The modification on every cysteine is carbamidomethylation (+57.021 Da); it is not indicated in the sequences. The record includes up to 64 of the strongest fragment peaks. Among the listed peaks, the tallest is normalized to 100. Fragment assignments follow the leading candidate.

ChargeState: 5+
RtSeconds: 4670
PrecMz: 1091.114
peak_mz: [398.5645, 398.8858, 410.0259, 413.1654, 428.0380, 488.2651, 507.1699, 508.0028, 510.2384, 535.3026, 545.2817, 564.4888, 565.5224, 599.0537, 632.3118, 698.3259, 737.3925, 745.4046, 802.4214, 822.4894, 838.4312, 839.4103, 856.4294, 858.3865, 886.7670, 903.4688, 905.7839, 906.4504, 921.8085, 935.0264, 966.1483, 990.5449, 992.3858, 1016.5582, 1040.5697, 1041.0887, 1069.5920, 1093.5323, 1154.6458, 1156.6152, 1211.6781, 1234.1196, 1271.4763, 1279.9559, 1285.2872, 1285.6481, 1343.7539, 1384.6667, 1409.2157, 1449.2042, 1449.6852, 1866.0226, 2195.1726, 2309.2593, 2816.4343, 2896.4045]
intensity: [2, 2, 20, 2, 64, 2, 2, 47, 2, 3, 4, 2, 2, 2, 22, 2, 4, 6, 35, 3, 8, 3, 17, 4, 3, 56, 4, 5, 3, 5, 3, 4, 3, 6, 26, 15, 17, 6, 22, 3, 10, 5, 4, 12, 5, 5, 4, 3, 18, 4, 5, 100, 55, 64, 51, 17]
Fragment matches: no ion series assigned
ID: no confident match

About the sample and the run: Enzyme used for proteolysis: trypsin.